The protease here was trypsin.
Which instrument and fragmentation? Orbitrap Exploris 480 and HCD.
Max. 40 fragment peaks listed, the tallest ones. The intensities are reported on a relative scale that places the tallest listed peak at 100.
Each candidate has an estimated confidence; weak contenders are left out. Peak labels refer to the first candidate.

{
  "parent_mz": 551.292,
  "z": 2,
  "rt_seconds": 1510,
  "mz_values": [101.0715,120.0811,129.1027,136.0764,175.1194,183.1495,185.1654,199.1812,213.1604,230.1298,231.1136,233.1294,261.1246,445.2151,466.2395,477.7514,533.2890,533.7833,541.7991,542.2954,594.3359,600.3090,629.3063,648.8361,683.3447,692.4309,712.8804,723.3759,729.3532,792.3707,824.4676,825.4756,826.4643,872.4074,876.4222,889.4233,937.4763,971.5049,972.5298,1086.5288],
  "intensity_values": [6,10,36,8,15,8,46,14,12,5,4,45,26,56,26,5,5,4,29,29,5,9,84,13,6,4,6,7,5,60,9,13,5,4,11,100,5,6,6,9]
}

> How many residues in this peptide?
It has 9 residues.

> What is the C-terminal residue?
R (arginine).

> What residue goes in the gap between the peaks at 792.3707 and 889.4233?
That is a gap of 97.0526, so it matches proline (P) (residue mass 97.0528).

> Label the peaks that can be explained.
175.1194 is y1; 466.2395 is y4; 629.3063 is y5; 792.3707 is y6; 889.4233 is y7; 445.2151 is y7++; 213.1604 is b2; 185.1654 is a2; 233.1294 is int. PY-CO; 261.1246 is int. PY; 136.0764 is immonium Y

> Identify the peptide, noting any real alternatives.
VLPYYGYAR
How sure: firm

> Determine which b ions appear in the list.
b2.

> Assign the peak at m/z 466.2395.
m/z 466.2395 represents y4, namely the last 4 residues (GYAR), charge 1+.

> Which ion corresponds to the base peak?
The ion observed at m/z 889.4233 is y7. It represents the last 7 residues (PYYGYAR), charge 1+.

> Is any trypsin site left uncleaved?
Missed cleavages: none.